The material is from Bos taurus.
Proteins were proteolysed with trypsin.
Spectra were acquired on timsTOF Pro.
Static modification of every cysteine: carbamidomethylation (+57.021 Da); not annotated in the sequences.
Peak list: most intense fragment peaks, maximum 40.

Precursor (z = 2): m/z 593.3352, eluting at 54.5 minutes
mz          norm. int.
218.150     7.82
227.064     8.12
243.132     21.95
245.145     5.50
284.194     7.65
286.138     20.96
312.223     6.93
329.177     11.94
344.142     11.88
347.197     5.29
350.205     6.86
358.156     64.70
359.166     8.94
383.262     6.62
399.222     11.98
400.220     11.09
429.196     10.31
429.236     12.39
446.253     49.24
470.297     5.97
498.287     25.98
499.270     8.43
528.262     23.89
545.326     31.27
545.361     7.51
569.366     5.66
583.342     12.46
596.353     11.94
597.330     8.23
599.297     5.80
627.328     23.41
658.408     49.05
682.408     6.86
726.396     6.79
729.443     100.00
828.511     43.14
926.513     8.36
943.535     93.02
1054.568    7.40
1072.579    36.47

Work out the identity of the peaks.
y2 +AK = 218.150, y4 +VE = 446.253, y5 +V = 545.326, y6 +L = 658.408, y7 +A = 729.443, y8 +V = 828.511, y9 +D = 943.535, y10 +E = 1072.579, b2 +LE = 243.132, b3 +D = 358.156, b5 +VA = 528.262, y3-H2O = 329.177, y4-NH3 = 429.236, y9-NH3 = 926.513, y10-H2O = 1054.568, internal-VAL = 284.194, internal-DVA = 286.138, internal-LVV = 312.223, internal-EDV = 344.142, internal-VALV = 383.262, internal-DVAL = 399.222

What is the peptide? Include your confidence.
1) LEDVALVVEAK, 99%

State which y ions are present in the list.
y2, y4, y5, y6, y7, y8, y9 and y10.